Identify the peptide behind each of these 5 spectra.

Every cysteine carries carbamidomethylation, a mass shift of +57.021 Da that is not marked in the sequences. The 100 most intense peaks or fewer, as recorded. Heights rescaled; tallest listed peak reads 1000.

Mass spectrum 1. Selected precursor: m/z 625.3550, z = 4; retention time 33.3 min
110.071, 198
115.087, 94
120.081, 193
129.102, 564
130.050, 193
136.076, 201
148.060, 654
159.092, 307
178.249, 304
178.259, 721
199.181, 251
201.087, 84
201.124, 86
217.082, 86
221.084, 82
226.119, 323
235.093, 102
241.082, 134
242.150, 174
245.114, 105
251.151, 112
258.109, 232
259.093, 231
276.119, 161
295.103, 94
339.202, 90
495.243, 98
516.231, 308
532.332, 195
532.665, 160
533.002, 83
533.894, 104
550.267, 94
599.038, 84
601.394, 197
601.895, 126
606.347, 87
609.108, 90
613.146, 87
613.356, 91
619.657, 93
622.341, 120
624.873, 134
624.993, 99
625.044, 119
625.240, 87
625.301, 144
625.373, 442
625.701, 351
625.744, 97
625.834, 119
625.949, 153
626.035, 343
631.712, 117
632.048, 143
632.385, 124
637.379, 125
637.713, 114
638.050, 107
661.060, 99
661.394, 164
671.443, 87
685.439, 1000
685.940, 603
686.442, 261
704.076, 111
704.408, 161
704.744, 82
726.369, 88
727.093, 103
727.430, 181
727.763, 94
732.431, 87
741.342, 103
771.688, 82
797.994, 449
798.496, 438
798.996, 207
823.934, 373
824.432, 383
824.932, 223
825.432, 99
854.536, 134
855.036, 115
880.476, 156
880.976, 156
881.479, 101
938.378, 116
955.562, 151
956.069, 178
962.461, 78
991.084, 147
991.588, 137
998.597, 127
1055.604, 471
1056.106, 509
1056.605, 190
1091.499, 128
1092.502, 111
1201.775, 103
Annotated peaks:
- 148.060: y1+ +E
- 276.119: y2+ +Q
- 1201.775: b10+
- 601.394: b10++
- 685.439: b12++ +PA
- 797.994: b14++ +PQ
- 532.332: b14+++
- 854.536: b15++ +I
- 599.038: b16+++ +S
- 955.562: b17++ +D
- 637.379: b17+++
- 991.084: b18++ +A
- 661.060: b18+++
- 1055.604: b19++ +E
- 704.076: b19+++
- 130.050: y1-H2O+
- 258.109: y2-H2O+
- 259.093: y2-NH3+
- 339.202: internal-PQI
- 120.081: imm F
- 532.665: b14+++ iso1
- 533.002: b14+++ iso2
- 601.895: b10++ iso1
- 637.713: b17+++ iso1
- 638.050: b17+++ iso2
- 661.394: b18+++ iso1
- 685.940: b12++ iso1
- 686.442: b12++ iso2
- 704.408: b19+++ iso1
- 704.744: b19+++ iso2
- 798.496: b14++ iso1
- 798.996: b14++ iso2
- 855.036: b15++ iso1
- 956.069: b17++ iso1
- 991.588: b18++ iso1
- 1056.106: b19++ iso1
- 1056.605: b19++ iso2
Putative peptide: FTKKRSKLVLPAPQISDAELQE
Probability correct: 99%

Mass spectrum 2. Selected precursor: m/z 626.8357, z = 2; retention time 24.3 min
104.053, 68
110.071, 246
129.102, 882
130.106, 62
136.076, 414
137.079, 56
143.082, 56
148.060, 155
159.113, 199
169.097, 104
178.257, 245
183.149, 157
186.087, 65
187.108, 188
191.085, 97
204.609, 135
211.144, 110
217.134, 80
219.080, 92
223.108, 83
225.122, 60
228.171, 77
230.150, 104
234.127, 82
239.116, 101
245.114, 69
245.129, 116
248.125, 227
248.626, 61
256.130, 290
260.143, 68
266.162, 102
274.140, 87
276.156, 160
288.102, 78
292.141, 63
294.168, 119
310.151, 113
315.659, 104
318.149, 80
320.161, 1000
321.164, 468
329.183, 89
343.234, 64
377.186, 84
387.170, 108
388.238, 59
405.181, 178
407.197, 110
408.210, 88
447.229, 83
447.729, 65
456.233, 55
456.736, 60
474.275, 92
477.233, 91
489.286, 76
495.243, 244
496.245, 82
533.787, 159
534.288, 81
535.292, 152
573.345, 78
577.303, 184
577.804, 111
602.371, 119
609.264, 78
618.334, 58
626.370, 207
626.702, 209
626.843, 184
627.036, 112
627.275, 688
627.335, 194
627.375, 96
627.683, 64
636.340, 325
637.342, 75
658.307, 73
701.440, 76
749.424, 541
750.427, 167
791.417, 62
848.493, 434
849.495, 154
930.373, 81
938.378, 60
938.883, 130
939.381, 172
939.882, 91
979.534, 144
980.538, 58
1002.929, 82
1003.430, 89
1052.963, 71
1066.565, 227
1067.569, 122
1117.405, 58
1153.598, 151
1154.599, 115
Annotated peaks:
- 148.060: y1+ +E
- 276.156: y2+ +K
- 407.197: y3+ +M
- 535.292: y4+ +K
- 636.340: y5+ +T
- 749.424: y6+ +L
- 848.493: y7+ +V
- 979.534: y8+ +M
- 1066.565: y9+ +S
- 533.787: y9++
- 1153.598: y10+ +S
- 577.303: y10++
- 187.108: b2+ +VS
- 274.140: b3+ +S
- 405.181: b4+ +M
- 169.097: b2-H2O+
- 256.130: b3-H2O+
- 387.170: b4-H2O+
- 159.113: a2+
- 377.186: a4+
- 318.149: internal-SMV
- 343.234: internal-LTK
- 388.238: internal-KMK
- 474.275: internal-LTKM
- 489.286: internal-TKMK
- 104.053: imm M
- 534.288: y9++ iso1
- 577.804: y10++ iso1
- 637.342: y5+ iso1
- 750.427: y6+ iso1
- 849.495: y7+ iso1
- 980.538: y8+ iso1
- 1067.569: y9+ iso1
- 1154.599: y10+ iso1
Putative peptide: VSSMVLTKMKE
Probability correct: 99%

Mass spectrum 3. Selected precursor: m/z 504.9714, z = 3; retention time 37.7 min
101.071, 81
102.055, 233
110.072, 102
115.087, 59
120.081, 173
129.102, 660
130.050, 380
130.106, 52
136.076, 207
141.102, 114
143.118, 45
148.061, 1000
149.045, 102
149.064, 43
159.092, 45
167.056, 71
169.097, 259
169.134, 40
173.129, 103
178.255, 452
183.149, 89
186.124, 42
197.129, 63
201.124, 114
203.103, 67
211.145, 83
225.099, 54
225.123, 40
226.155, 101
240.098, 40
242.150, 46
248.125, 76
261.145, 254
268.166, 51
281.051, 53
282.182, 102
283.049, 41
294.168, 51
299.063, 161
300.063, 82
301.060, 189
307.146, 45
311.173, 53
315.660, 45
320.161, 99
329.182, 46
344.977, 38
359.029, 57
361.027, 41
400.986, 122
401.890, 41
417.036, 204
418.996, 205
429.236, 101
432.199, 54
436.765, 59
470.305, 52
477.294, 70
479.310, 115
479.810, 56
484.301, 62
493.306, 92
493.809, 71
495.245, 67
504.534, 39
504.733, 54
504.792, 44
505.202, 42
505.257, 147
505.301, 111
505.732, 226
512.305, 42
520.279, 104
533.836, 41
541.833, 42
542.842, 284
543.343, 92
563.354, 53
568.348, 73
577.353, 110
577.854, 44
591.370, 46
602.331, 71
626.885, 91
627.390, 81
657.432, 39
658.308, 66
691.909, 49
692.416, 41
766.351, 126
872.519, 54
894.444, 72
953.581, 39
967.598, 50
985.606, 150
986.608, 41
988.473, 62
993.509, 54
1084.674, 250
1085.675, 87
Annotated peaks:
- 148.061: y1+ +E
- 261.145: y2+ +L
- 429.236: y4+ +PA
- 129.102: b2++ +KK
- 657.432: b6+
- 872.519: b8+ +QS
- 436.765: b8++
- 985.606: b9+ +I
- 493.306: b9++
- 1084.674: b10+ +V
- 542.842: b10++
- 591.370: b11++ +P
- 626.885: b12++ +A
- 130.050: y1-H2O+
- 967.598: b9-H2O+
- 484.301: b9-H2O++
- 533.836: b10-H2O++
- 268.166: internal-VPA
- 282.182: internal-PAL
- 311.173: internal-SIQ-H2O
- 329.182: internal-SIQ
- 101.071: imm Q
- 102.055: imm E
- 149.064: y1+ iso1
- 493.809: b9++ iso1
- 543.343: b10++ iso1
- 627.390: b12++ iso1
- 986.608: b9+ iso1
- 1085.675: b10+ iso1
Putative peptide: KKISSIQSIVPALE
Probability correct: 99%

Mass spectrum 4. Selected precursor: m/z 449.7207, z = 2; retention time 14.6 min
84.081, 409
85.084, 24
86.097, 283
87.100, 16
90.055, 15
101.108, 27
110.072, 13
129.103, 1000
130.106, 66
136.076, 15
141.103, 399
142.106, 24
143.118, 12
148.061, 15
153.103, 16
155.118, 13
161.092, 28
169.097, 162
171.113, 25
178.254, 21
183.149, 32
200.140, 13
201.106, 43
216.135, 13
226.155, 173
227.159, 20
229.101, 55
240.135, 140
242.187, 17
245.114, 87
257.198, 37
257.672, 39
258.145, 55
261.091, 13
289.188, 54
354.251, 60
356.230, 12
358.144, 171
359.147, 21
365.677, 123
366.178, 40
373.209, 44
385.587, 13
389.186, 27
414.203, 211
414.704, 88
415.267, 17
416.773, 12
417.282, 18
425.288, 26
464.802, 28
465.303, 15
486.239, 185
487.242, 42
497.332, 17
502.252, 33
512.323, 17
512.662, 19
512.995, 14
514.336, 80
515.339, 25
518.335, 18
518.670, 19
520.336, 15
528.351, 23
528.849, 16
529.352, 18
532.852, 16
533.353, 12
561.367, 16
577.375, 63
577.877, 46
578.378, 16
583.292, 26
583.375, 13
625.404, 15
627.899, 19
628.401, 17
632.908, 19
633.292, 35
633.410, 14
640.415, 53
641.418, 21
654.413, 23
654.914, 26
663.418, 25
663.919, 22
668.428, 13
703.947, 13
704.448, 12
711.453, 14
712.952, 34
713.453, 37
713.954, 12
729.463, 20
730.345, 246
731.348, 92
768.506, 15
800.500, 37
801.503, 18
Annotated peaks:
- 148.061: y1+ +E
- 245.114: y2+ +P
- 373.209: y3+ +K
- 502.252: y4+ +E
- 633.292: y5+ +M
- 730.345: y6+ +P
- 365.677: y6++
- 414.203: y7++ +P
- 169.097: b2+ +AP
- 141.103: a2+
- 358.144: internal-PME
- 389.186: internal-MEK
- 486.239: internal-PMEK
- 583.292: internal-PPMEK
- 84.081: imm K-NH3
- 101.108: imm K
- 85.084: imm K-NH3 iso1
- 142.106: a2+ iso1
- 359.147: internal-PME iso1
- 366.178: y6++ iso1
- 414.704: y7++ iso1
- 487.242: internal-PMEK iso1
- 731.348: y6+ iso1
Putative peptide: APPMEKPE
Probability correct: 99%

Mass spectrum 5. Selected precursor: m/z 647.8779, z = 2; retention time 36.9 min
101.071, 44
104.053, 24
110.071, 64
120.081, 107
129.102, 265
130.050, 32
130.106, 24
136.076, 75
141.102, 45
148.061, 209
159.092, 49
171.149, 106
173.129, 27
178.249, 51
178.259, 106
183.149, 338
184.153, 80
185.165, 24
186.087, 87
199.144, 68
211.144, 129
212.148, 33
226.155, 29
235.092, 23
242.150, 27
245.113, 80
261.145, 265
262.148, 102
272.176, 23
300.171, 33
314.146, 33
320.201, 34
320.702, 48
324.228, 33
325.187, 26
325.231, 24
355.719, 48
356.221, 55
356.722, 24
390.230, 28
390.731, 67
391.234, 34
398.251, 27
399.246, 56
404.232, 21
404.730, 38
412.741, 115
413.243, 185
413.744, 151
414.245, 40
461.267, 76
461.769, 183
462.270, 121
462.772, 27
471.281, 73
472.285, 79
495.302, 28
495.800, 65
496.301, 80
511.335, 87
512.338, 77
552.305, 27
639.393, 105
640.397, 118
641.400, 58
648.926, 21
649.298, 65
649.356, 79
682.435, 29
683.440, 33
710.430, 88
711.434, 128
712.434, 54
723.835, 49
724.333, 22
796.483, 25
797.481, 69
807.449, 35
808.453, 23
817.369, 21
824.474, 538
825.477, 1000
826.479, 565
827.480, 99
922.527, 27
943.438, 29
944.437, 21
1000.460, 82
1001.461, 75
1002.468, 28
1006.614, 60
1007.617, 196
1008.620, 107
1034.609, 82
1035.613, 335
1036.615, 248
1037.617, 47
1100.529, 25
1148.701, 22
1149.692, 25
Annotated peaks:
- 148.061: y1+ +E
- 261.145: y2+ +L
- 471.281: y4+ +PI
- 398.251: b3+ +RQL
- 511.335: b4+ +L
- 639.393: b5+ +Q
- 320.201: b5++
- 710.430: b6+ +A
- 355.719: b6++
- 824.474: b7+ +N
- 412.741: b7++
- 461.267: b8++ +P
- 1034.609: b9+ +I
- 130.050: y1-H2O+
- 356.221: y3-H2O+
- 807.449: b7-NH3+
- 682.435: a6+
- 796.483: a7+
- 1006.614: a9+
- 314.146: internal-QAN
- 324.228: internal-PIL
- 325.187: internal-NPI
- 101.071: imm Q
- 262.148: y2+ iso1
- 808.453: b7-NH3+ iso1
Putative peptide: RQLLQANPILE
Probability correct: 99%

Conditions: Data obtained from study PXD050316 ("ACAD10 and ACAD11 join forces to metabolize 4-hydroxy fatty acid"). The sample comes from Homo sapiens. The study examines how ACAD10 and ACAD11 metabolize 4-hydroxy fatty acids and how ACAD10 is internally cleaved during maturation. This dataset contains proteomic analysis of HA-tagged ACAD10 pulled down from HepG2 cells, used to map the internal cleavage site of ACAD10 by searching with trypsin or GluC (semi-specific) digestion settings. Conditions of this sample: material: cell lysate affinity pull-down; extract: anti-HA pull-down. Protease: Glu-C. Fragmentation by HCD; spectra measured on Orbitrap Fusion Lumos.